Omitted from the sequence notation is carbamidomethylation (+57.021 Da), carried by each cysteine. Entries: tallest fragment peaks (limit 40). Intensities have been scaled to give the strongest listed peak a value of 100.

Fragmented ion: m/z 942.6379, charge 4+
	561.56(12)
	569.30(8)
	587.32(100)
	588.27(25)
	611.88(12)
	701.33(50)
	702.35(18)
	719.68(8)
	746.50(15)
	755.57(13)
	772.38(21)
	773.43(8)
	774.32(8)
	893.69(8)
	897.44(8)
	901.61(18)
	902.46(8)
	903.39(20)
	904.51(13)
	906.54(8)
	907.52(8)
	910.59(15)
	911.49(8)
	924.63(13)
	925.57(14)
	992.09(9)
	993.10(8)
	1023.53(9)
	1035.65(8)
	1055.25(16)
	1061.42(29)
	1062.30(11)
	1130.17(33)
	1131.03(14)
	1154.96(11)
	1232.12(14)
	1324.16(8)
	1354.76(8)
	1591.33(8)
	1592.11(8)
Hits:
#1 RVDTCAAEFATDTAYM[Oxidation]YSTYEDECEANPSVER | 45%
#2 RVDTCAAEFATDTAYM[Oxidation]YSTYEDECEANPSIDR | 45%
Another sequence also explains some of the peaks.
Measured neutral mass: 3766.522 Da
Peak labels (first sequence): 569.30 is y5-H2O, 587.32 is y5, 588.27 is y5 iso1, 611.88 is b11++, 701.33 is y6, 702.35 is y6 iso1, 719.68 is b13++, 755.57 is b14++, 772.38 is y7, 773.43 is y7 iso1, 774.32 is b7, 893.69 is y15++, 901.61 is b16-H2O++ or y8, 903.39 is b8, 904.51 is b8 iso1, 910.59 is b16++, 992.09 is b17++, 1035.65 is b18++, 1061.42 is y9, 1062.30 is y9 iso1, 1130.17 is y18++, 1232.12 is b21++, 1324.16 is y22++, 1591.33 is b27++

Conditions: Digest: trypsin. The instrument was LTQ Orbitrap Velos. Fragments were measured at unit resolution, so match them within 0.5 m/z.